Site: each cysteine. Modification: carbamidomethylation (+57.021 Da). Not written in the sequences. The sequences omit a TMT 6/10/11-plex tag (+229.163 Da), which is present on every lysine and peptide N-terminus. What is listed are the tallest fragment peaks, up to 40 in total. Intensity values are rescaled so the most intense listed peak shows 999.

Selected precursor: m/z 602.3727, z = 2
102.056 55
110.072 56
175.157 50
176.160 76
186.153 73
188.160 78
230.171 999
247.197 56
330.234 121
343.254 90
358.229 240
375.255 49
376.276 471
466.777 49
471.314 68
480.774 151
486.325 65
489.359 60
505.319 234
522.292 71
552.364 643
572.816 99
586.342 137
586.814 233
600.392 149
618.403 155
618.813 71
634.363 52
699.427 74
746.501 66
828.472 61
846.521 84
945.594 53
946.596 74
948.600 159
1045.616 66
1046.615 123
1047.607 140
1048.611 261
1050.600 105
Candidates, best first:
1) DGLALEK | 0.80
What each peak is:
  102.06 immonium E
  230.17 cleaved tag
  376.28 y1
  505.32 y2
  586.34 b4
  600.39 y3-H2O
  618.40 y3
  699.43 b5
  828.47 b6

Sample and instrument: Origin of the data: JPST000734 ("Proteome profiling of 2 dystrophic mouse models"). The biological material was derived from Mus musculus. Conditions of this sample: strain: C57BL/6 background; material: tibialis anterior muscle; health: mixed: healthy and Duchenne muscular dystrophy models; time: 16 weeks of age; multiplexed genotypes: wild type, mdx, mdx52 (3 mice each); fraction: IEF fraction 56. The proteins were cleaved with trypsin. Measured on Q Exactive (HCD).